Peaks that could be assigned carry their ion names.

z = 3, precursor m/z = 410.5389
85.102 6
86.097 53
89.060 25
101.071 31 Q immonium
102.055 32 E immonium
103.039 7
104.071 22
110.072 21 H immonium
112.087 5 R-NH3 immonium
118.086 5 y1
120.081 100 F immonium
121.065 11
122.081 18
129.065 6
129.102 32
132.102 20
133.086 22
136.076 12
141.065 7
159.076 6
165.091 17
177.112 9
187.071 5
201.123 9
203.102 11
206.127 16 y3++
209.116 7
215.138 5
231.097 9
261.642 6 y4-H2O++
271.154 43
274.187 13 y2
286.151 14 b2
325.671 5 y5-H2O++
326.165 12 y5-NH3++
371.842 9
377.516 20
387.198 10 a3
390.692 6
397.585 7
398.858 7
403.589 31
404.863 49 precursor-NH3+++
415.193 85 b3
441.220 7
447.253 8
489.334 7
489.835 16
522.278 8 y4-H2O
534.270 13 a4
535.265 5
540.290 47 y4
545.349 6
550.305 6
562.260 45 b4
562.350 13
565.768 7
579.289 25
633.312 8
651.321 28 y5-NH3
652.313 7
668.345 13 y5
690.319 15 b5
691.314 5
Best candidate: REEFQEHRV
Confidence in the match: 99%
Calculated monoisotopic mass: 1228.5949 Da
Protein: tRNA (adenine(58)-N(1))-methyltransferase catalytic subunit TRMT61A (TRMT61A, Q96FX7)
Position in protein: 145-153
Species: Homo sapiens
Stretches of unproven order: R1-E2

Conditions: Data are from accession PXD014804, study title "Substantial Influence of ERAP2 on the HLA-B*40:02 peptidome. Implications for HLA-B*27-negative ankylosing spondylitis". Sample origin: Homo sapiens. Conditions of this sample: strain: HMy2.C1R transfected with HLA-B*40:02; material: B lymphoblastoid cells; extract: HLA class I-bound peptides (W6/32 immunoaffinity, acid elution). Peptides analyzed as is, no protease digest. Spectra were acquired by HCD fragmentation; the instrument was Q Exactive.